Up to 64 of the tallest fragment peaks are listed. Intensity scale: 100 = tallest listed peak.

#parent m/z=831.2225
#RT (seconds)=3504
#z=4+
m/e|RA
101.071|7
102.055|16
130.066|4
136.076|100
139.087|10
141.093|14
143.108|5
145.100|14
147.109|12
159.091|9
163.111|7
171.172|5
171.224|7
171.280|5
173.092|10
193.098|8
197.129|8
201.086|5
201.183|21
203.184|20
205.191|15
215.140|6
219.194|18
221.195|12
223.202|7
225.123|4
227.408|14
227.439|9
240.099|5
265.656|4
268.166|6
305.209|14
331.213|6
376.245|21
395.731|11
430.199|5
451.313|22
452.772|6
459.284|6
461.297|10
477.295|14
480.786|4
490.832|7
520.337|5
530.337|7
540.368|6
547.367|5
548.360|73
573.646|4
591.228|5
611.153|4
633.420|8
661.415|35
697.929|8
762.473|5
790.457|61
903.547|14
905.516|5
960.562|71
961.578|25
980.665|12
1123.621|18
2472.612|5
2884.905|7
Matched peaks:
101.071  immonium Q
102.055  immonium E
136.076  immonium Y
159.091  immonium W
173.092  internal TA
201.086  internal AE
305.209  intact tag
376.245  b1
451.313  y1
459.284  b2-H2O
477.295  b2
490.832  y3 2+
520.337  a3
540.368  y4 2+
548.360  y2
633.420  a4
661.415  b4
697.929  y6 2+
790.457  b5
903.547  b6
960.562  b7
980.665  y3
1123.621  b8
Sequence: [+304.2054]-ATAIELGYLTAEQFDEWVK[+304.2054]PK[+304.2054] - 0.90
Calculated mass: 3320.8425 Da; Mass error: +5.5 ppm; Matched intensity: 60%; Backbone bonds with an ion: 12 of 20; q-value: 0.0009; Observed mass: 3320.861 Da; Residues whose order the peaks leave open: A3-I4, L9-D15, E16-W17

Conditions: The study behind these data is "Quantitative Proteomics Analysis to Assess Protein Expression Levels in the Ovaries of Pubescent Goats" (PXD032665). Biological source: Capra hircus. The sample: strain: Anhui white goat; material: ovary; itraq mix: prepubertal and pubertal ovaries. Proteins were cut into peptides with trypsin. MS/MS acquired on Q Exactive HF.